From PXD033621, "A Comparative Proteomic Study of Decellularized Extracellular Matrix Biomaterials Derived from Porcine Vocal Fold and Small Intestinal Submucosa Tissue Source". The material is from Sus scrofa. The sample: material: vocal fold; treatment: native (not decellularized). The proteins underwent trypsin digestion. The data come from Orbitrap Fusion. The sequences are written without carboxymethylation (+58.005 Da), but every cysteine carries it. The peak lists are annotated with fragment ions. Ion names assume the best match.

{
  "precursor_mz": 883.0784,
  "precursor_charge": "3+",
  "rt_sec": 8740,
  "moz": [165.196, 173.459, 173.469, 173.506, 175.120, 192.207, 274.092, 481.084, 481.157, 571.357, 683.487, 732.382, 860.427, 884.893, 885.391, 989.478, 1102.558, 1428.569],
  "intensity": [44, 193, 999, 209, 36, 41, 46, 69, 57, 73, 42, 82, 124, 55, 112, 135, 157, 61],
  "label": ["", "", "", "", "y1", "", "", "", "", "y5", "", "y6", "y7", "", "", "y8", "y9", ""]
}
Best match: QWPGDAVEMEMATVLEQCPSIVR - 90%
Mods: only the fixed ones
Chemical formula: C113H179N29O38S3
Theoretical neutral mass: 2646.2128 Da
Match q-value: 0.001
From protein: Tropomodulin 4 (TMOD4, A0A286ZL64)
Neutral mass: 2646.213 Da